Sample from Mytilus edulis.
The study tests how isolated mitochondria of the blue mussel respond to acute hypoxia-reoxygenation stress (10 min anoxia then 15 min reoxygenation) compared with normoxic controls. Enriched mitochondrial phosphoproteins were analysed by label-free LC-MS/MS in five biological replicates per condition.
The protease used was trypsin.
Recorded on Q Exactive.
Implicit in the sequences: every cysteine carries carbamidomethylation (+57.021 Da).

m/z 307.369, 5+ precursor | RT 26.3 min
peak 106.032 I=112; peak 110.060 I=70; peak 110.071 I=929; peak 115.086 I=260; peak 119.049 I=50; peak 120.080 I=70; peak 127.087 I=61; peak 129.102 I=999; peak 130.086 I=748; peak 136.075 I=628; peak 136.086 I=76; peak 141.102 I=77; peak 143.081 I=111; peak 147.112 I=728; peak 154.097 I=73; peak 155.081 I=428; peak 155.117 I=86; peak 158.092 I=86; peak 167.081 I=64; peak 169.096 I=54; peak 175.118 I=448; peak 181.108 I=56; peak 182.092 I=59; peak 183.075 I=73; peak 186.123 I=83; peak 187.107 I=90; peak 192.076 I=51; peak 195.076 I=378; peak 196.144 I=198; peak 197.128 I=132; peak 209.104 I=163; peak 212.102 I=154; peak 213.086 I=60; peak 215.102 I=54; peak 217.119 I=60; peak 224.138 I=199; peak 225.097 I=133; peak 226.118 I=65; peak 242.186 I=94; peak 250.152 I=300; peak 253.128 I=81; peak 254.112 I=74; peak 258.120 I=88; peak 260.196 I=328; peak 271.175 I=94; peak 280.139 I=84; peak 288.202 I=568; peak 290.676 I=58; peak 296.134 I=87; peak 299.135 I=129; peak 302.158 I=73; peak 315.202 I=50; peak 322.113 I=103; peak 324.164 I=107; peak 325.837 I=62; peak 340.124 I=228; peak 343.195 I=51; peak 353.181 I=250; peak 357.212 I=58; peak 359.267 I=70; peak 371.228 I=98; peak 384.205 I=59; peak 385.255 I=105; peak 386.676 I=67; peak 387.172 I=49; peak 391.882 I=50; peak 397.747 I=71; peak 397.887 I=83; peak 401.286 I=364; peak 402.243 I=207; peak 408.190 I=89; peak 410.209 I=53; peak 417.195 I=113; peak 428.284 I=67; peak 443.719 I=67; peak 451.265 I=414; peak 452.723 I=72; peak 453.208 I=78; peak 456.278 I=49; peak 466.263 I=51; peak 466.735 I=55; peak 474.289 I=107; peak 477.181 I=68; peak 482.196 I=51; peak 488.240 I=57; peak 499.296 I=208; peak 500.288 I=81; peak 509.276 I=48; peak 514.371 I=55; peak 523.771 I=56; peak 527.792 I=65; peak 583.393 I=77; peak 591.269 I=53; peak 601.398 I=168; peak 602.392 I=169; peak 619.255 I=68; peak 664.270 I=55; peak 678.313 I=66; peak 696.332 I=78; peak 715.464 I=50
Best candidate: QAAAHSDHLKDVLK, near certain
Modifications: none
Molecular formula: C66H109N21O21
Calculated monoisotopic mass: 1531.8107 Da
Share of listed intensity explained: 37%
Bonds covered: 8 of 13
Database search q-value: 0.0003
Measured neutral mass: 1531.809 Da
Order not fixed by the main ion series: Q1-A4, S6-H8
Fragment ions: 110.071 H immonium, 129.102 y1-H2O, 130.086 y1-NH3, 147.112 y1, 182.092 b2-H2O, 183.075 b2-NH3, 242.186 y2-H2O, 253.128 b3-H2O, 254.112 b3-NH3, 260.196 y2, 280.139 int(AAH), 296.134 int(AHS), 322.113 int(HSD-H2O), 324.164 b4-H2O, 340.124 int(HSD), 343.195 int(KDV), 357.212 int(LKD), 359.267 y3, 397.887 y10(3+), 453.208 int(SDHL), 456.278 y4-H2O, 474.289 y4, 477.181 int(HSDH), 527.792 y9(2+), 602.392 y5, 664.270 b7-NH3, 715.464 y6